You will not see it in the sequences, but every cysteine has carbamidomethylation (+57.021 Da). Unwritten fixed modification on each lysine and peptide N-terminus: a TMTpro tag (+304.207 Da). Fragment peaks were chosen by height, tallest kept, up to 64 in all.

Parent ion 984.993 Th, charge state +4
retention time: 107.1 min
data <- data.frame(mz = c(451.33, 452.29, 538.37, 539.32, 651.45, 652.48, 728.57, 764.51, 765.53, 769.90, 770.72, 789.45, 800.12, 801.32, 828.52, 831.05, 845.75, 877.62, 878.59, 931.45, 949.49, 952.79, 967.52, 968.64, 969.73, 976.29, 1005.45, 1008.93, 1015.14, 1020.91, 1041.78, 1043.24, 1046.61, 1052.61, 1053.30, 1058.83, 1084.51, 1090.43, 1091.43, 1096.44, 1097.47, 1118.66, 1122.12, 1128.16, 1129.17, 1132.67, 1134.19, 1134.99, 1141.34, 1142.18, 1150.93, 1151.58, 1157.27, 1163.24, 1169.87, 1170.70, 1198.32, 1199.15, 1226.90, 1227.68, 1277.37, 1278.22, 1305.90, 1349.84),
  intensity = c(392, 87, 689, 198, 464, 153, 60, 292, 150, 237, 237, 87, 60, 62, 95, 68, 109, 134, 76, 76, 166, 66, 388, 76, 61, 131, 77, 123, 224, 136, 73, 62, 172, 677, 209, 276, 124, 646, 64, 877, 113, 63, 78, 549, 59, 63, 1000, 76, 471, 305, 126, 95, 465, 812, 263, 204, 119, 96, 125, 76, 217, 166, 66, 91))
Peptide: EAESCDCLQGFQLTHSLGGGTGSGM(ox)GTLLISK isolated at M+1
How sure: strong, 90%
Next best: n/a
Elemental formula: C153[13C]14H273N41[15N]4O57S3 | Calculated monoisotopic mass: 3934.9360 Da | Explained intensity: 30% | Bond coverage: 12 of 31 | Measured neutral mass: 3935.943 Da (M+1 peak) | Order not fixed by the main ion series: E1-S16, S23-T27
Peak assignments: 538.37 [y2]; 1141.34 [b17^2+]; 651.45 [y3]; 451.33 [y1]; 764.51 [y4]; 1169.87 [b18^2+]; 1277.37 [b21^2+]; 539.32 [y2 isotope]; 652.48 [y3 isotope]; 765.53 [y4 isotope]; 877.62 [y5]; 1226.90 [b20^2+]; 1084.51 [b16^2+]; 1198.32 [b19^2+]; 828.52 [y15^2+ or y22^3+]; 452.29 [y1 isotope]; 878.59 [y5 isotope]; 1305.90 [b22^2+]; 800.12 [y14^2+]

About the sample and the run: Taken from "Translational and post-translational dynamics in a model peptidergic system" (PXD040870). The sample derives from Rattus norvegicus. Proteome and phosphoproteome of rat supraoptic nucleus (neuronal cell bodies) and neurointermediate lobe (axonal terminals) were compared between control rats and rats water-deprived for 48 hours. Samples were TMTpro 16-plex labelled, pooled and fractionated by high pH reversed-phase chromatography before LC-MS/MS. Sample conditions: strain: Sprague Dawley; material: supraoptic nucleus (neuronal cell bodies); group: treatments mixed within TMT plex: control and 48 h water deprivation; fraction: 12. Digestion enzyme: trypsin. The instrument in this experiment was Orbitrap Fusion Lumos; ions were fragmented by CID. The fragment scans are low resolution (about ±0.5 m/z).